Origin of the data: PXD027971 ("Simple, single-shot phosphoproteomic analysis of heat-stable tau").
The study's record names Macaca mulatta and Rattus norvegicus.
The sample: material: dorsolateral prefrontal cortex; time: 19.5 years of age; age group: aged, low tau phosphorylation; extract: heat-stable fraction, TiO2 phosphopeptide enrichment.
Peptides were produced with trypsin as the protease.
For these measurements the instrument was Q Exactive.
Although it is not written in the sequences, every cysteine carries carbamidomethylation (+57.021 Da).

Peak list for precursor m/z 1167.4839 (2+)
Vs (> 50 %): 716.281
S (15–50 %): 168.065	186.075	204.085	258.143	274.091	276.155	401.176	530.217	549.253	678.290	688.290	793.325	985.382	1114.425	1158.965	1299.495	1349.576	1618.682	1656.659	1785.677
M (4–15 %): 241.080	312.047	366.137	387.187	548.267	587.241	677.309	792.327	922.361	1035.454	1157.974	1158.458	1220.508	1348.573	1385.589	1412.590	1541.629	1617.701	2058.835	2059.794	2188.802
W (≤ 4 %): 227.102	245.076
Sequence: REDEGEPGDEGQLEDEGSQ[+0.9840]EK
Probability correct: 80%
Other candidates: REDEGEPGDEGQLEDEGSQEK with an M+1 precursor (prob. 15%)
The extra dalton could be deamidation or an isotope peak.
Peak assignments for the first candidate: 276.155 y2 +EK, 549.253 y5 +GSQ[+0.9840], 678.290 y6 +E, 793.325 y7 +D, 922.361 y8 +E, 1035.454 y9 +L, 1220.508 y11 +GQ, 1349.576 y12 +E, 1618.682 y15 +PGD, 401.176 b3 +RED, 530.217 b4 +E, 587.241 b5 +G, 716.281 b6 +E, 985.382 b9 +PGD, 1114.425 b10 +E, 1299.495 b12 +GQ, 1412.590 b13 +L, 1541.629 b14 +E, 1656.659 b15 +D, 1785.677 b16 +E, 2058.835 b19 +GSQ[+0.9840], 258.143 y2-H2O, 387.187 y3-H2O, 688.290 a6, 1158.458 precursor-H2O^2+, 1158.965 precursor-NH3^2+, 227.102 internal EP, 245.076 internal ED